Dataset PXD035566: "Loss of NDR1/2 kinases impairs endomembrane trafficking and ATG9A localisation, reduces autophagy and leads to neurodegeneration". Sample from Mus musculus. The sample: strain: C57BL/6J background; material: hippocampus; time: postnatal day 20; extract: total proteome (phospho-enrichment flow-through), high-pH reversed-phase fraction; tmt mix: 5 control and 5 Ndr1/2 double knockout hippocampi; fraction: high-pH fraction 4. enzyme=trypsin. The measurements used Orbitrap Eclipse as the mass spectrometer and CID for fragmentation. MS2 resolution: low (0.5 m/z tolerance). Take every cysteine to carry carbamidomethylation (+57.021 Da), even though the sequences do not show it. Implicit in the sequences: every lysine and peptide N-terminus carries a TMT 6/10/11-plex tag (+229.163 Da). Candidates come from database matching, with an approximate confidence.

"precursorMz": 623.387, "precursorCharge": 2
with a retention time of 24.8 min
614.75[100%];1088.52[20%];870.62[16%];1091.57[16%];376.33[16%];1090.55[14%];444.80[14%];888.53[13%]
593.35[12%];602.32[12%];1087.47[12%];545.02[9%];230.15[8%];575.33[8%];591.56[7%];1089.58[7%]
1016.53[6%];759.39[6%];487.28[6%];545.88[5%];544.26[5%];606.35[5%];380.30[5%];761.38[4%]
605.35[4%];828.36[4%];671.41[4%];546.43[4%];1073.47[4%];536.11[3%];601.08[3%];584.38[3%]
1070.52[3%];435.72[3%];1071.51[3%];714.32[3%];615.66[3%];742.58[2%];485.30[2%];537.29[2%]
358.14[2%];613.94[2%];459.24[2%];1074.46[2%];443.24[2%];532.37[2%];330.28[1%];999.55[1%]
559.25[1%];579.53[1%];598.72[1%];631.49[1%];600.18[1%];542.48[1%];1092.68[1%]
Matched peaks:
376.33	y1 +K
575.33	y3 +AQ
761.38	y5 +GE
485.30	b2 +VR
671.41	b4 +GE
742.58	b5 +A
870.62	b6 +Q
487.28	y2-NH3
614.75	parent-H2O²⁺
Candidate sequences:
- VRGEAQK | very high, 98%
Chemical formula: C48[13C]8H98N14[15N]2O15 | Explained intensity: 40% | Bonds covered: 4 of 6 | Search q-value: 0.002 | Source protein: Exocyst complex component 6B (Exoc6b, A6H5Z3) | Residues: 84-90 | Measured neutral mass: 1244.759 Da | Residues the ladder does not order: V1-R2, G3-E4